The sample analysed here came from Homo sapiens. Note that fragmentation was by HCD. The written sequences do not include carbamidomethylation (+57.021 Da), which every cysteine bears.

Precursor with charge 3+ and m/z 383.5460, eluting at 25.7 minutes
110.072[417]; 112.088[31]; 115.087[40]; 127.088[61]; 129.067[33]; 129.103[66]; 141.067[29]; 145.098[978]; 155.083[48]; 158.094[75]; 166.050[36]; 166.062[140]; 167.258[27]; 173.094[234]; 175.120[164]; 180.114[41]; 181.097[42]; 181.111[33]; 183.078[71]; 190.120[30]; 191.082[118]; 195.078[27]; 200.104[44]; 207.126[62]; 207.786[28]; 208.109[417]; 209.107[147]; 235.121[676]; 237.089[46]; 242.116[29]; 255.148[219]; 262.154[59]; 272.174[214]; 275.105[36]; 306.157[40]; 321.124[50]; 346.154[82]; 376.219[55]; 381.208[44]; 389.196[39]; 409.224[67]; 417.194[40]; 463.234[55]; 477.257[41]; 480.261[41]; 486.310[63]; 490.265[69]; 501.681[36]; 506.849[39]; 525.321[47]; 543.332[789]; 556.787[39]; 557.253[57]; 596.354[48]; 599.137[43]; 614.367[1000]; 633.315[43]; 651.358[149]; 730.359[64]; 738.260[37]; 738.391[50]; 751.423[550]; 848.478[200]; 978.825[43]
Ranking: {"TAQPHAGTLPR": "99%"}
Mods: none; Molecular formula: C49H81N17O15; Calculated mass: 1147.6098 Da; Precursor error: +5.5 ppm; Organism: Homo sapiens; Precursor neutral mass: 1147.616 Da; Order taken from the database: T1-A2, T8-L9
Fragment annotation: {"110.072": "immonium H", "112.088": "immonium R-NH3", "129.067": "AG internal", "145.098": "a2", "155.083": "b2-H2O", "158.094": "y1-NH3", "173.094": "b2", "175.120": "y1", "181.111": "HA-CO internal", "200.104": "AQ internal", "207.126": "PH-CO internal", "209.107": "HA internal", "235.121": "PH internal", "255.148": "y2-NH3", "272.174": "y2", "306.157": "PHA internal", "376.219": "y7²⁺", "480.261": "y9-NH3²⁺", "486.310": "y4", "525.321": "y5-H2O", "543.332": "y5", "596.354": "y6-H2O", "614.367": "y6", "751.423": "y7", "848.478": "y8"}